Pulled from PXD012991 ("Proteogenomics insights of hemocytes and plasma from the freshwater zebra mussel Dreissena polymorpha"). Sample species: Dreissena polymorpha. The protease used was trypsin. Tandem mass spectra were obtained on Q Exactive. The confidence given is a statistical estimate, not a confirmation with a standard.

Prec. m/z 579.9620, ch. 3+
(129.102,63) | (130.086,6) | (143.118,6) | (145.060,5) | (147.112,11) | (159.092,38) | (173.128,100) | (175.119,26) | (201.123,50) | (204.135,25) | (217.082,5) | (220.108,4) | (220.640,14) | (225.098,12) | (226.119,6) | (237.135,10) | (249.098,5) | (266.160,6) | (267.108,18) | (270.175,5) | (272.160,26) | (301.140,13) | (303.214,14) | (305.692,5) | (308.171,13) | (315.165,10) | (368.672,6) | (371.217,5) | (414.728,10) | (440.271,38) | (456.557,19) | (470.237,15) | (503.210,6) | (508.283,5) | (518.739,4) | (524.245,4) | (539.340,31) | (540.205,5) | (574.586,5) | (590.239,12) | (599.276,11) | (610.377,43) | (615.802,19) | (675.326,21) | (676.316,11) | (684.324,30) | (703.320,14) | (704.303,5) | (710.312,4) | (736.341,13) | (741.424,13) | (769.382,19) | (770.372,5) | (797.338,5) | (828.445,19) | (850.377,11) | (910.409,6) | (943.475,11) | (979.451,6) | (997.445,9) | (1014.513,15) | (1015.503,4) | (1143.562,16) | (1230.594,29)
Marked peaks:
- y(1), 175.119
- y(2), 303.214
- y(3), 440.271
- y(3)²⁺, 220.640
- y(4), 539.340
- y(4)²⁺, 270.175
- y(5), 610.377
- y(5)²⁺, 305.692
- y(6), 741.424
- y(6)²⁺, 371.217
- y(7), 828.445
- y(7)²⁺, 414.728
- y(8), 943.475
- y(9), 1014.513
- y(10), 1143.562
- y(11), 1230.594
- y(11)²⁺, 615.802
- y(12)²⁺, 684.324
- y(14)²⁺, 769.382
- b(2), 201.123
- b(3), 272.160
- b(5), 508.283
- b(9), 910.409
- b(10), 997.445
- y(12)-H2O²⁺, 675.326
- b(10)-H2O, 979.451
- a(2), 173.128
- int SE, 217.082
- int HS, 225.098
- int VH, 237.135
- int HK, 266.160
- int AVH, 308.171
Interpretation: TVAVHSEADSMAVHKR
Reliability: 99%
Other possibilities: none
Chemical formula: C72H120N24O24S
Precursor error: +0.8 ppm
Bonds covered: 14 of 15
Protein: Propionyl-CoA carboxylase alpha chain, mitochondrial (DPMN_138067, A0A9D4JEA1)
Neutral mass: 1736.864 Da
Order not fixed by the main ion series: T1-V2